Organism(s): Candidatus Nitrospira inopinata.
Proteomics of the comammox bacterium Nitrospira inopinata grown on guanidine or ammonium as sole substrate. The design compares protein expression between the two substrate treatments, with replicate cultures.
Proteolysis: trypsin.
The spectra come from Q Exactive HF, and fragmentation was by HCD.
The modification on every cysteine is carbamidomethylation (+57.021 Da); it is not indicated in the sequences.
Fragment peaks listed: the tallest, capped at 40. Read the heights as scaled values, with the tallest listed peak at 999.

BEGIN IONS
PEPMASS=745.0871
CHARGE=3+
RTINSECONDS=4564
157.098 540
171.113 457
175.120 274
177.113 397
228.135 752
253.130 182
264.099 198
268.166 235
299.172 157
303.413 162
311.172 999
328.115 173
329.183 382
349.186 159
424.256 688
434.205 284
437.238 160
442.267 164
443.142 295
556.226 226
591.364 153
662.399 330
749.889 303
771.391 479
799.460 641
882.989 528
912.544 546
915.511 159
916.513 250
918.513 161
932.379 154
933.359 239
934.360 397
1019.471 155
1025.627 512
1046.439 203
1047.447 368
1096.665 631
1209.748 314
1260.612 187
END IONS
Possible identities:
* AVLNAPDDDLLALLHAAFVVR - 99%
Precursor mass error: +5.7 ppm
Protein's organism: Candidatus Nitrospira
Precursor neutral mass: 2232.239 Da
Fragment assignments: {"y1": 175.120, "y5": 591.364, "y6": 662.399, "y7": 799.460, "y8": 912.544, "y9": 1025.627, "y10": 1096.665, "y11": 1209.748, "y16^2": 882.989, "y17^2": 918.513, "b2": 171.113, "LNA internal": 299.172, "PDD internal": 328.115, "PDDD internal": 443.142, "PDDDL internal": 556.226}